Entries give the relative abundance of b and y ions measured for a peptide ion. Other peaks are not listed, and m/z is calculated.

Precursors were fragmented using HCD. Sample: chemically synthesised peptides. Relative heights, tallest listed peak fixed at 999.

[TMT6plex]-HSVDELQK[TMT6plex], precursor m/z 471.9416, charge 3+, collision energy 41
184.118 130 b1²⁺
227.634 210 b2²⁺
277.168 60 b3²⁺
334.682 649 b4²⁺
367.229 679 b1
376.276 999 y1
399.203 70 b5²⁺
454.261 699 b2
504.334 859 y2
553.330 170 b3
617.418 150 y3
668.357 829 b4
746.461 30 y4
797.399 350 b5
861.488 40 y5
910.483 20 b6

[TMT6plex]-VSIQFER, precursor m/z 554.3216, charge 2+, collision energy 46
175.119 999 y1
304.162 50 y2
329.239 260 b1
416.271 679 b2
451.230 60 y3
529.355 410 b3
579.289 30 y4
657.413 330 b4
692.373 50 y5
779.405 150 y6
804.482 40 b5

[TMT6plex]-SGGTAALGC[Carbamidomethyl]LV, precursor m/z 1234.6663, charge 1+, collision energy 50
231.170 30 y2
317.202 260 b1
374.224 180 b2
431.245 390 b3
532.293 999 b4
603.330 959 b5
674.367 420 b6
787.451 70 b7
844.473 50 b8

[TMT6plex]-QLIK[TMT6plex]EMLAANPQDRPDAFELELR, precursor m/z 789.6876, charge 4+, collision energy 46
120.081 250 Imm-F
175.119 999 y1
288.203 999 y2
330.190 10 y5²⁺
358.229 799 b1
417.246 60 y3
471.313 629 b2
530.330 300 y4
535.852 659 b5²⁺
584.397 300 b3
601.373 549 b6²⁺
623.333 140 y10²⁺
657.915 350 b7²⁺
659.372 80 y5
693.433 380 b8²⁺
728.952 130 b9²⁺
760.424 90 b16³⁺
785.973 140 b10²⁺
793.402 50 y13²⁺
806.441 80 y6
876.140 20 b19³⁺
877.478 609 y7
921.461 40 y16²⁺
992.505 90 y8
1043.523 40 y18²⁺
1070.697 30 b5
1089.557 330 y9
1201.738 30 b6
1245.659 20 y10

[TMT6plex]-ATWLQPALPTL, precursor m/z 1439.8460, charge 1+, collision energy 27
301.207 20 b1
330.202 70 y3
402.255 40 b2
588.334 100 b3
611.376 110 y6
701.418 260 b4
739.435 30 y7
829.477 999 b5
926.530 20 b6
997.567 270 b7
1038.598 10 y9
1110.651 899 b8
1308.751 40 b10

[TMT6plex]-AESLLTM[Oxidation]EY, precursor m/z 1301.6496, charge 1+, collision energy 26
301.207 50 b1
430.250 190 b2
458.159 20 y3
517.282 180 b3
559.207 20 y4
630.366 559 b4
743.450 999 b5
785.375 20 y6
844.498 649 b6
991.533 230 b7
1120.576 559 b8